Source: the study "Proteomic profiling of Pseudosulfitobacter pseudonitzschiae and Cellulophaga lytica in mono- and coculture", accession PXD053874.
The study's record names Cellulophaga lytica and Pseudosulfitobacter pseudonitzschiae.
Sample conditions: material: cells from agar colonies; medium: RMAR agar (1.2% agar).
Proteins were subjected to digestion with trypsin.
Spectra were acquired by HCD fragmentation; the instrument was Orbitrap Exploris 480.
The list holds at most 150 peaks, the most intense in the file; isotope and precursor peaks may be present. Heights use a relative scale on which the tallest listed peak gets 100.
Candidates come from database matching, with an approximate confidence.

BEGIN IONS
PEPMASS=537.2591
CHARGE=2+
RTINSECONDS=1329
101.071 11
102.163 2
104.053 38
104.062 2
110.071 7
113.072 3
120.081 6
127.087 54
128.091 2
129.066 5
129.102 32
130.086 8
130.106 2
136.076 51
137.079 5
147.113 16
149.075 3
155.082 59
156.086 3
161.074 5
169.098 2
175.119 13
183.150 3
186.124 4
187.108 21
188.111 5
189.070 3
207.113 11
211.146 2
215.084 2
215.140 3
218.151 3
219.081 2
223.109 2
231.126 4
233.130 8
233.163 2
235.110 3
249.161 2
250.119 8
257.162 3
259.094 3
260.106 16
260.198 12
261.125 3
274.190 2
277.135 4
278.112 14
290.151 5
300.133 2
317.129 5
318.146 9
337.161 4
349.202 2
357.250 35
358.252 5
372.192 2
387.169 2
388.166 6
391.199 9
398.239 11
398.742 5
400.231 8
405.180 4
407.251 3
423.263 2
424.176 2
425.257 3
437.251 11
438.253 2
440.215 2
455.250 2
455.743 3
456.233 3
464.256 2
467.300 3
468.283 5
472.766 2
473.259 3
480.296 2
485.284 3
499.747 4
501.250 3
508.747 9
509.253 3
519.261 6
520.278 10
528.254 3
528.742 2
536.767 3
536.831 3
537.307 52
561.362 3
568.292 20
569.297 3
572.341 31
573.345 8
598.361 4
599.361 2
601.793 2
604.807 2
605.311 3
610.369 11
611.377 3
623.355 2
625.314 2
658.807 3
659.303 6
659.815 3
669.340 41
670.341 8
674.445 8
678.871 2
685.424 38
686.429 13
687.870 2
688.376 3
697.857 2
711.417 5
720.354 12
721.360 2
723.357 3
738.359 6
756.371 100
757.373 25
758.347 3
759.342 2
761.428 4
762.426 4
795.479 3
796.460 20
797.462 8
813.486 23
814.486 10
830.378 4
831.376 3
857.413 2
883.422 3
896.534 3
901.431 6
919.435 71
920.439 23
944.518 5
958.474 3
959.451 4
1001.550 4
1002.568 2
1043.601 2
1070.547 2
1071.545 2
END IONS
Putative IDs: {"GPYSTMYVR": "very strong"}
Mods: none
Molecular formula: C48H72N12O14S
Calculated mass: 1072.5012 Da
Precursor mass error: +2.3 ppm
Share of listed intensity explained: 45%
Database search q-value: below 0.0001
Protein's organism: Cellulophaga lytica
Precursor neutral mass: 1072.504 Da
Assignments: immonium M at 104.05, a2 at 127.09, a2+i at 128.09, immonium Y at 136.08, immonium Y+i at 137.08, b2 at 155.08, b2+i at 156.09, y1 at 175.12, PY-28 internal at 233.13, y2-17 at 257.16, PY internal at 261.13, y2 at 274.19, a3 at 290.15, b3-18 at 300.13, b3 at 318.15, b4-18 at 387.17, b4 at 405.18, y3 at 437.25, y3+i at 438.25, y8-18^2 at 499.75, y8^2 at 508.75, y8^2+i at 509.25, parent-18^2 at 528.25, parent-17^2 at 528.74, y4 at 568.29, y4+i at 569.30, y5 at 669.34, y5+i at 670.34, y6-18 at 738.36, y6 at 756.37, y6+i at 757.37, y7-18 at 901.43, y7 at 919.44, y7+i at 920.44